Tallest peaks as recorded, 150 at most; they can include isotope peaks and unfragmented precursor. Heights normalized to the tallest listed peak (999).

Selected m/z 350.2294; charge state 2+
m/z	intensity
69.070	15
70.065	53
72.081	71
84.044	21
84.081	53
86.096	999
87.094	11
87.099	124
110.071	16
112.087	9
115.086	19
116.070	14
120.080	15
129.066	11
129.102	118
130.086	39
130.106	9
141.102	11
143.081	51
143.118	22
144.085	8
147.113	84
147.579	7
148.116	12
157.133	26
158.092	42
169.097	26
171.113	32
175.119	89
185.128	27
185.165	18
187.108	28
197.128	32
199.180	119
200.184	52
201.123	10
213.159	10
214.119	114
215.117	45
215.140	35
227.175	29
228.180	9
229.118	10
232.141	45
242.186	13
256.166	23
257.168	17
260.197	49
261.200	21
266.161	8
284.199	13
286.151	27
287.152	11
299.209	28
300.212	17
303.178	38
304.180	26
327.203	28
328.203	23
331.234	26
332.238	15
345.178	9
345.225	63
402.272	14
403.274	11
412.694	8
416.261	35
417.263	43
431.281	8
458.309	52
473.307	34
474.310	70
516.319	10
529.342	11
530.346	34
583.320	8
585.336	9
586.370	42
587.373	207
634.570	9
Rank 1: IGLIAGR
Conf.: 0.50
Could also be: LGIIAGR [0.50]
I/L variants: identical fragment masses.
Measured neutral mass: 698.444 Da
Peak annotations (best match):
86.096	imm. L/I
87.099	imm. L/I+i
112.087	imm. R-NH3
129.066	int AG
143.118	a2
157.133	int IA-CO
158.092	y1-NH3
171.113	b2
175.119	y1
185.128	int IA
199.180	int LI-CO
215.117	y2-NH3
227.175	int LI
228.180	int LI+i
232.141	y2
284.199	b3
286.151	y3-NH3
287.152	y3-NH3+i
303.178	y3
416.261	y4
529.342	y5
586.370	y6

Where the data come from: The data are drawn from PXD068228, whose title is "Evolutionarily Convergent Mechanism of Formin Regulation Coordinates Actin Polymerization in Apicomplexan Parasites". The sample derives from Toxoplasma gondii ME49. Cleavage enzyme: trypsin. These spectra were measured on Orbitrap Eclipse.